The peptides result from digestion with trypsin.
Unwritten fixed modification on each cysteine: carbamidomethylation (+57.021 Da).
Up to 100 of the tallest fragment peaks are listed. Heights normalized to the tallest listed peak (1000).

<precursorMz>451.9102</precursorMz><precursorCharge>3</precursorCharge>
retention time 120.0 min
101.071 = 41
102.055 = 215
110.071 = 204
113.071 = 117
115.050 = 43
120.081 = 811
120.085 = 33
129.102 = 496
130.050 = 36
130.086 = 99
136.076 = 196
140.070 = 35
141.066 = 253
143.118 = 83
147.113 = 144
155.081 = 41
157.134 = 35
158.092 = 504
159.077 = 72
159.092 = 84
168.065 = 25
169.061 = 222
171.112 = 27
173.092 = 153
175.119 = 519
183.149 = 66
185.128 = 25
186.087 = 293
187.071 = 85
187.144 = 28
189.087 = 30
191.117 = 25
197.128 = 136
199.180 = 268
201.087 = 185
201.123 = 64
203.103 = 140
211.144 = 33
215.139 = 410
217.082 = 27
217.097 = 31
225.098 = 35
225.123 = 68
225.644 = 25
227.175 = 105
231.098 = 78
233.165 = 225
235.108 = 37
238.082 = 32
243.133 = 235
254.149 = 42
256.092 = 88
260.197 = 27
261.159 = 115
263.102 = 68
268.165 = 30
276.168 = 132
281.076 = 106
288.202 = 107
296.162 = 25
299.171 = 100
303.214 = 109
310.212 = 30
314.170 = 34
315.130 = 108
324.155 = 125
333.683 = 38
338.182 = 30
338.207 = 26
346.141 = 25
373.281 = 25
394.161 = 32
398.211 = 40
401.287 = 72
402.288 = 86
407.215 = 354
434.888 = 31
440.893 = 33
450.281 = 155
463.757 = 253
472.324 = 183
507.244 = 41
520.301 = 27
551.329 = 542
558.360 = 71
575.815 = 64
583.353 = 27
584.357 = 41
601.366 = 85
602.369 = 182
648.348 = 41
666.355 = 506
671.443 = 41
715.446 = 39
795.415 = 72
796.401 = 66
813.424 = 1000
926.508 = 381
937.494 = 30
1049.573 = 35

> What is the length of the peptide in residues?
Residue count: 11.

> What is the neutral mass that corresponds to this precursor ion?
1352.709 Da, found by subtracting 1.00728 from the m/z and multiplying the difference by 3.

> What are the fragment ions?
147.113 [y1] | 303.214 [y2] | 450.281 [y3] | 225.644 [y3^2] | 551.329 [y4] | 276.168 [y4^2] | 666.355 [y5] | 333.683 [y5^2] | 813.424 [y6] | 407.215 [y6^2] | 926.508 [y7] | 463.757 [y7^2] | 520.301 [y8^2] | 186.087 [b2] | 315.130 [b3] | 129.102 [y1-18] | 130.086 [y1-17] | 648.348 [y5-18] | 795.415 [y6-18] | 796.401 [y6-17] | 398.211 [y6-18^2] | 575.815 [y9-18^2] | 169.061 [b2-17] | 158.092 [a2] | 173.092 [int. AE-28] | 189.087 [int. DT-28] | 199.180 [int. II-28] | 201.087 [int. AE] | 215.139 [int. EI-28] | 217.082 [int. DT] | 225.123 [int. EI-18] | 227.175 [int. II] | 233.165 [int. IF-28] | 235.108 [int. FD-28] | 243.133 [int. EI] | 261.159 [int. IF] | 263.102 [int. FD] | 296.162 [int. AEI-18] | 314.170 [int. AEI] | 102.055 [imm E] | 120.081 [imm F]

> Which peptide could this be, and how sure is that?
  NAEIIFDTFRK: near certain

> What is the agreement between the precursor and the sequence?
Compared with the calculated m/z (451.9102), the error amounts to -0.1 ppm.

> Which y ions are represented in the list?
y1, y2, y3, y4, y5, y6, y7 and y8.